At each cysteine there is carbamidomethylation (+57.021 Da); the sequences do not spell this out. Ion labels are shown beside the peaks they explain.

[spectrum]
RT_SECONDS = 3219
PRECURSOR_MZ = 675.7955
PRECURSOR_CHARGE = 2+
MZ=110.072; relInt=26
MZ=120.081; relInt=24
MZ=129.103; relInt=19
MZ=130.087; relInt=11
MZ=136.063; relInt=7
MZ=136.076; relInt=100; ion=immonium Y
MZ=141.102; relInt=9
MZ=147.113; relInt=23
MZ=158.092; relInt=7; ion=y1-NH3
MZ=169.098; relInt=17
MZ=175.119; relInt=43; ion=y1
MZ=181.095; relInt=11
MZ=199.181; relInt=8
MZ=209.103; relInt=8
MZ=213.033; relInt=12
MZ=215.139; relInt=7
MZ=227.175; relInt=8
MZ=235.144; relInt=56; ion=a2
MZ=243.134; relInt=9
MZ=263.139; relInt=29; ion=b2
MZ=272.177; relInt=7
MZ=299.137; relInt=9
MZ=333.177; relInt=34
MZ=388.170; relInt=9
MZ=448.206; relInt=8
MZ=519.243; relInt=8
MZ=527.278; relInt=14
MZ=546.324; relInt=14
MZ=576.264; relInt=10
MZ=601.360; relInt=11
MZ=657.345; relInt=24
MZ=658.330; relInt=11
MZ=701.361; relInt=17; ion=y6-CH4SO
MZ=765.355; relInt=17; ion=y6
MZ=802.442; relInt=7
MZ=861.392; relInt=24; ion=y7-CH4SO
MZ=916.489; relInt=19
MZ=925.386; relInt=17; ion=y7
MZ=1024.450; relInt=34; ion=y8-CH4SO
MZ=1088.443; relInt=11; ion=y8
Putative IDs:
1. VYYCSENLM[+15.9949]R - fairly high
Mods: oxidation on M9 | Molecular formula: C57H87N15O19S2 | Calculated monoisotopic mass: 1349.5744 Da | Precursor error: +1.5 ppm | Explained intensity: 48% | Backbone bonds with an ion: 4 of 9 | From protein: 60S ribosome subunit biogenesis protein NIP7 homolog (C43E11.9, P91154) | Location: 44-53

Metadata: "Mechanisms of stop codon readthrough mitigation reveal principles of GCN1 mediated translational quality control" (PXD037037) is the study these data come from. The study's record names Caenorhabditis elegans and Homo sapiens. The peptides result from digestion with trypsin. Instrument: Q Exactive HF; fragmentation: HCD.